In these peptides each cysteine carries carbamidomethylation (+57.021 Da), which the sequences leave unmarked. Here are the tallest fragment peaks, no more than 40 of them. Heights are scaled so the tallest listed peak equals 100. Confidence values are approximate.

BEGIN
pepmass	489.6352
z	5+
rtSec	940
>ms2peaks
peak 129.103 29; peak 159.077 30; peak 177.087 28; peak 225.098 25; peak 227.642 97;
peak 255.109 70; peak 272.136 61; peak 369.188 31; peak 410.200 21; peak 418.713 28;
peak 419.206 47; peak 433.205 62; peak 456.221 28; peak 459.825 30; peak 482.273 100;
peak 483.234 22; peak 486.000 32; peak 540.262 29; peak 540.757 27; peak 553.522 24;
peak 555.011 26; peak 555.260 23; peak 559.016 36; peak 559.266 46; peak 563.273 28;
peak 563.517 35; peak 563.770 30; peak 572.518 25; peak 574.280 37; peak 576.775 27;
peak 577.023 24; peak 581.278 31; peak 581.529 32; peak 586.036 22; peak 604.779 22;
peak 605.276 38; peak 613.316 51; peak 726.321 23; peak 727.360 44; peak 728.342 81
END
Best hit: DRPLMN[+0.9840]HTGGEQNHKHKTGQAS
Probability correct: 0.45
Not ruled out: DRPLMNHTGGEQN[+0.9840]HKHKTGQAS (confidence 0.35); DRPLMNHTGGEQ[+0.9840]NHKHKTGQAS (confidence 0.05)
From protein: Bifunctional UDP-N-acetylglucosamine transferase and deubiquitinase ALG13 (LOC113500182, A0A7E5W7U2) | Position in protein: 669-690 | Organism: Trichoplusia ni | Observed mass: 2443.140 Da
Peaks accounted for for the leading candidate:
* 159.08 = y2-H2O
* 177.09 = y2
* 255.11 = b2-NH3
* 272.14 = b2
* 369.19 = b3
* 433.21 = b7++
* 482.27 = b4
* 540.76 = b10++
* 574.28 = y6-NH3
* 605.28 = b11++
* 613.32 = b5
* 726.32 = b13++
* 728.34 = b6

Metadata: The biological material was derived from Trichoplusia ni. Conditions of this sample: strain: High Five cells; material: purified recombinant human UBR4/KCMF1/CALM1 complex with copurified insect proteins; extract: HisTrap affinity and size-exclusion purification. Peptides were generated by digestion with Asp-N. Fragmentation: HCD; instrument: Orbitrap Exploris 480.